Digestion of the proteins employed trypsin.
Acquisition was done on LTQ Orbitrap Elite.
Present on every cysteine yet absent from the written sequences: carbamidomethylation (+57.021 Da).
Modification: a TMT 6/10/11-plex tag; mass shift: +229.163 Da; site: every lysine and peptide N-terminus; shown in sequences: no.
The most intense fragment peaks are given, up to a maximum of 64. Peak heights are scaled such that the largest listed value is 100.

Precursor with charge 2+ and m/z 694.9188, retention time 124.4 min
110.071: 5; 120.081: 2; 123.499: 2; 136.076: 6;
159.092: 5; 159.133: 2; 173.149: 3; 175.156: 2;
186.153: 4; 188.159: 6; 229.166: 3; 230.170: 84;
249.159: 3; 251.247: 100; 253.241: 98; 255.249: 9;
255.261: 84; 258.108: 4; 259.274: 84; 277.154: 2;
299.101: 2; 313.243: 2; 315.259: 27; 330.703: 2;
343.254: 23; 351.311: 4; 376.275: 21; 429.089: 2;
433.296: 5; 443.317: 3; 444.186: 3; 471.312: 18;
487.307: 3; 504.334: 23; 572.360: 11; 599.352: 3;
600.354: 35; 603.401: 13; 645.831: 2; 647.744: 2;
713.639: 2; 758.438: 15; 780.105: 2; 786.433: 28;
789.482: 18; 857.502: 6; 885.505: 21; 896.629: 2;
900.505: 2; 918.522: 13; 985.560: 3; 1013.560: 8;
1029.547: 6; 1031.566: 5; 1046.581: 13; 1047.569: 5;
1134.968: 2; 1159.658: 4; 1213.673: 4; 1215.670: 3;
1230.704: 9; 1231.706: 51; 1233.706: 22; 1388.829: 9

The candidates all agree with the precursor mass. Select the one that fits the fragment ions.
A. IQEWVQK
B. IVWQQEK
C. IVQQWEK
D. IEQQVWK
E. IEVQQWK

Option A: IQEWVQK. b and y ions matched in the spectrum: 12 for A, 4 for B, 4 for C, 6 for D and 4 for E.

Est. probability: 99%
Ions assigned:
cleaved tag 230.170
b3 600.354
b4 786.433
a1 315.259
b1 343.254
y2 504.334
b5 885.505
y1 376.275
y4 789.482
b2 471.312
a4 758.438
y3 603.401
y5 918.522
y6 1046.581
a3 572.360
p 1388.829
b6 1013.560
y6-NH3 1029.547
a5 857.502
imm. W 159.092
y2-NH3 487.307
a2 443.317
internal QEW 444.186
a6 985.560
y5-H2O 900.505